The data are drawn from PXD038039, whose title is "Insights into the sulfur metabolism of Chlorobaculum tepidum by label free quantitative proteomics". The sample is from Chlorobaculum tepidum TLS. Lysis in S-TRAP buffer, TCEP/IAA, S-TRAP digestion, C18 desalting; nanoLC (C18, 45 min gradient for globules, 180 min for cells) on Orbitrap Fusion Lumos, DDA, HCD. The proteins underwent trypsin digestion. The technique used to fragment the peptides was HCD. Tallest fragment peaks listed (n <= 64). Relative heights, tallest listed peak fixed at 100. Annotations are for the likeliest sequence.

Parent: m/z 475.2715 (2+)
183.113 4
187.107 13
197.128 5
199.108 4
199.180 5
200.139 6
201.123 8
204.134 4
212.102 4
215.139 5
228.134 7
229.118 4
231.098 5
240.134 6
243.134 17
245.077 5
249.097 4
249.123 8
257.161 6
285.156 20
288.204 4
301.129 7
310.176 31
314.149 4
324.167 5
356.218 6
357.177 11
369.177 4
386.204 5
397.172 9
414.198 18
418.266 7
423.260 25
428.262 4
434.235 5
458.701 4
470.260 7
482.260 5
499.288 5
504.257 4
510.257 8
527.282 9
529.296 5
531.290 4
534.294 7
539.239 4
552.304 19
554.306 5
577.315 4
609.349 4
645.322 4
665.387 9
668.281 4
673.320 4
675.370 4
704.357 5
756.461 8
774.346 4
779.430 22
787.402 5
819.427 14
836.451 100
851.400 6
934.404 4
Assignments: 310.176 -> y_2; 423.260 -> y_3; 552.304 -> y_4; 665.387 -> y_5; 779.430 -> y_6; 836.451 -> y_7; 285.156 -> b_3; 527.282 -> b_5; 534.294 -> y_4-H2O; 819.427 -> y_7-NH3; 510.257 -> b_5-NH3; 257.161 -> a_3; 499.288 -> a_5; 200.139 -> internal NI-CO; 215.139 -> internal IE-CO; 228.134 -> internal NI; 243.134 -> internal IE; 356.218 -> internal IEL; 357.177 -> internal NIE; 414.198 -> internal GNIE; 470.260 -> internal NIEL
Matches:
- IGNIELYK [high, 99%]
Mods: none | Elemental formula: C44H72N10O13 | Share of listed intensity explained: 62% | Observed mass: 948.528 Da | Order not fixed by the main ion series: Y7-K8